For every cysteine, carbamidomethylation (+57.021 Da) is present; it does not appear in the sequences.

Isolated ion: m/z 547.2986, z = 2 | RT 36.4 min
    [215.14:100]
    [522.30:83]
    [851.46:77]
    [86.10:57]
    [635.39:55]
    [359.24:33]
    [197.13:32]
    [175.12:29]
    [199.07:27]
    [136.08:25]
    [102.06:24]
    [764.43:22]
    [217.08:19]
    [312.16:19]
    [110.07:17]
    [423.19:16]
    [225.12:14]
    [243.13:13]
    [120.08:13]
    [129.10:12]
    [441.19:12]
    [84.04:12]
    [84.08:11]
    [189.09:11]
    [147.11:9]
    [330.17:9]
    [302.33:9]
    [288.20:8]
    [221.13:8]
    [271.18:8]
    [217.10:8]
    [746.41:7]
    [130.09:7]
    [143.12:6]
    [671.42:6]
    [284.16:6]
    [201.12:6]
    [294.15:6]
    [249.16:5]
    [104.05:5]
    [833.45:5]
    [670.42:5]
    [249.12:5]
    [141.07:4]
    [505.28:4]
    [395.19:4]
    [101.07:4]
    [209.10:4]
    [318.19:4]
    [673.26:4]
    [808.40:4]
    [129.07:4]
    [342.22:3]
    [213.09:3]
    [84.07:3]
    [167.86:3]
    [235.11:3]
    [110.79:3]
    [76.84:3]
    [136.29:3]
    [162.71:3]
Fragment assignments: y1 +R = 175.12 | y2 +L = 288.20 | y3 +A = 359.24 | y4 +Y = 522.30 | y5 +I = 635.39 | y5 2+ = 318.19 | y6 +E = 764.43 | y7 +S = 851.46 | b2 +EL = 243.13 | b3 +S = 330.17 | y2-NH3 = 271.18 | y3-NH3 = 342.22 | y4-NH3 = 505.28 | y6-H2O = 746.41 | y7-H2O = 833.45 | b2-H2O = 225.12 | b3-H2O = 312.16 | b4-H2O = 441.19 | a1 = 102.06 | a2 = 215.14 | internal LS = 201.12 | internal YA = 235.11 | immonium E-H2O = 84.04 | immonium L/I = 86.10 | immonium Y = 136.08
Ranked matches:
#1 ELSEIYALR: 99%
Formula: C49H80N12O16
Calculated monoisotopic mass: 1092.5815 Da
Precursor error: +1.0 ppm
Protein: Xaa-Pro dipeptidase (QR46_0321, A0A132NZV2)
Protein's organism: Giardia duodenalis

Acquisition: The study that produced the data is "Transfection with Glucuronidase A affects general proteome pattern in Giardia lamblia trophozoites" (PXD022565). The sample under study is from Giardia duodenalis assemblage B. The sample: strain: WBC6; material: trophozoites; genotype: wild type (untransfected); medium: modified TYI-S-33. The protease used was trypsin. Tandem mass spectra were obtained on Q Exactive HF by means of HCD fragmentation.